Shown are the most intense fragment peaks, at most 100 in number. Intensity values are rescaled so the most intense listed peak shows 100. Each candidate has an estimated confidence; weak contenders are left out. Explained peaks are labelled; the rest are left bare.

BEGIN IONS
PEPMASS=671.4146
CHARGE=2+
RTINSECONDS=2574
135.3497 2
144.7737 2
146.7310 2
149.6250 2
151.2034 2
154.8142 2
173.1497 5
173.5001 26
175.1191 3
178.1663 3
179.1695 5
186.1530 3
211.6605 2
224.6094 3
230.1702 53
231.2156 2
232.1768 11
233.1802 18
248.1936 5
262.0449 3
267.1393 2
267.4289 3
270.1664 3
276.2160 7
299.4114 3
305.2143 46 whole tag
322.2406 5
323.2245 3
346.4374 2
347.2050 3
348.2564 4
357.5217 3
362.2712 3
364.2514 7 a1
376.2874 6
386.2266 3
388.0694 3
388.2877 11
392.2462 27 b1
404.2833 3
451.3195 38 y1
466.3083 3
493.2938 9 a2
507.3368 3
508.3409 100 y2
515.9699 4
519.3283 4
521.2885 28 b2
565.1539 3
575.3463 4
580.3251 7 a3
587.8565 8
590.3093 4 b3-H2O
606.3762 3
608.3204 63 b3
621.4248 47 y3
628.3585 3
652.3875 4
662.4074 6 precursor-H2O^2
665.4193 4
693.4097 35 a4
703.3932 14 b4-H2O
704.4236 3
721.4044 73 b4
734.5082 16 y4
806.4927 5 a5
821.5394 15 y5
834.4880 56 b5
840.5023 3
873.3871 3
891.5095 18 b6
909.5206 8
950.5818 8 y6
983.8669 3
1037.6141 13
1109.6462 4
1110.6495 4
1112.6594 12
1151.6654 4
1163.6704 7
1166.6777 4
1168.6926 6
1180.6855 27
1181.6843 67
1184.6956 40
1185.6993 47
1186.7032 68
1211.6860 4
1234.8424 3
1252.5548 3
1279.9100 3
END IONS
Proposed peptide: [TMTpro]-SESLLGK[TMTpro]
Confidence in the match: very high, 99%
Mods: a TMTpro tag on the N-terminus and a TMTpro tag on K7
Mass error: -1.1 ppm
Backbone bonds with an ion: 6 of 6
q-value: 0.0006
From protein: Reticulon-3 (Rtn3, Q6RJR6)
Location: 561-567
Measured neutral mass: 1340.815 Da
Residues whose order the peaks leave open: none

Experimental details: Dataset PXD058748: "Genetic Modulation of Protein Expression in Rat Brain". The sample comes from Rattus norvegicus. Sample details: material: whole brain. The digestion used trypsin. Acquisition: HCD on Orbitrap Fusion.